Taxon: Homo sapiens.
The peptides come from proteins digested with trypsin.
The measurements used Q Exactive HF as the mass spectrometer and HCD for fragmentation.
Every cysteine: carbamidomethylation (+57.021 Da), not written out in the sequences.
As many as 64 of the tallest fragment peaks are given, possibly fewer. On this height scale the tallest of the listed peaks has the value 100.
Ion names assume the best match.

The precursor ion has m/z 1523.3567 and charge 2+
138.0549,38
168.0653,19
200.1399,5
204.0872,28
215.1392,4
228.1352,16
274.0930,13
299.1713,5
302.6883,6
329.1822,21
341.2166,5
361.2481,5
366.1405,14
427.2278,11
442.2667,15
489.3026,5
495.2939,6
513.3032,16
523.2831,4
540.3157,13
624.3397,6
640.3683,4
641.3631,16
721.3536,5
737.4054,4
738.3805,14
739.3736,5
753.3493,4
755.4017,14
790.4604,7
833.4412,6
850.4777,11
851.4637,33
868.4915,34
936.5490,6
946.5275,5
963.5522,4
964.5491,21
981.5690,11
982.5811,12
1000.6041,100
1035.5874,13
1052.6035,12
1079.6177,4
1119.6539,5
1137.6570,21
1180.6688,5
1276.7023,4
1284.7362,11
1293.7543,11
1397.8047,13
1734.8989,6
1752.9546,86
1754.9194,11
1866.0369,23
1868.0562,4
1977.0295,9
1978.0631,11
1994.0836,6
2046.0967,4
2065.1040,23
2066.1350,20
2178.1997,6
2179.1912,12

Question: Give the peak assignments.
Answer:
| m/z | ion |
|---|---|
| 1000.6041 | y(9) |
| 1752.9546 | y(15) |
| 868.4915 | b(8) |
| 851.4637 | b(8)-NH3 |
| 2065.1040 | y(18) |
| 1866.0369 | y(16) |
| 964.5491 | b(9)-NH3 |
| 329.1822 | b(3) |
| 1137.6570 | y(10) |
| 228.1352 | int(LN) |
| 513.3032 | b(5) |
| 641.3631 | b(6) |
| 442.2667 | b(4) |
| 738.3805 | b(7)-NH3 |
| 755.4017 | b(7) |
| 1035.5874 | b(10)-NH3 |
| 1397.8047 | y(12) |
| 2179.1912 | y(19) isotope |
| 1052.6035 | b(10) |
| 982.5811 | y(9)-H2O |
| 427.2278 | int(NLAQ) |
| 1284.7362 | y(11) |
| 1293.7543 | b(12) |
| 981.5690 | b(9) |
| 850.4777 | b(8)-H2O |
| 790.4604 | y(7) |
| 2178.1997 | y(19) |
| 624.3397 | b(6)-NH3 |
| 495.2939 | b(5)-H2O |
| 1994.0836 | y(17) |
| 299.1713 | int(NLA) |
| 361.2481 | y(3) |
| 200.1399 | int(LN-CO) |
| 489.3026 | y(4) |
| 1180.6688 | b(11) |
| 1119.6539 | y(10)-H2O |
| 341.2166 | int(LNL) |
| 963.5522 | b(9)-H2O |
| 640.3683 | int(PLTSLQ) |
| 215.1392 | b(2) |
| 737.4054 | b(7)-H2O |
| 2046.0967 | b(18) |

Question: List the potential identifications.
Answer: TLNLAQNLLAQLPEELFHPLTSLQTLK
ID confidence: high, 99%

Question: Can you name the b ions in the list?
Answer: b2, b3, b4, b5, b6, b7, b8, b9, b10, b11, b12 and b18.

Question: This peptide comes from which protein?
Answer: Carboxypeptidase N subunit 2 (CPN2, P22792), residues 173 to 199.

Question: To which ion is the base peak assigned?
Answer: m/z 1000.6041 corresponds to y(9), i.e. the last 9 residues (PLTSLQTLK), charge 1+.

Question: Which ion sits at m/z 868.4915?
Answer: The signal at m/z 868.4915 corresponds to b(8), namely the first 8 residues (TLNLAQNL), charge 1+.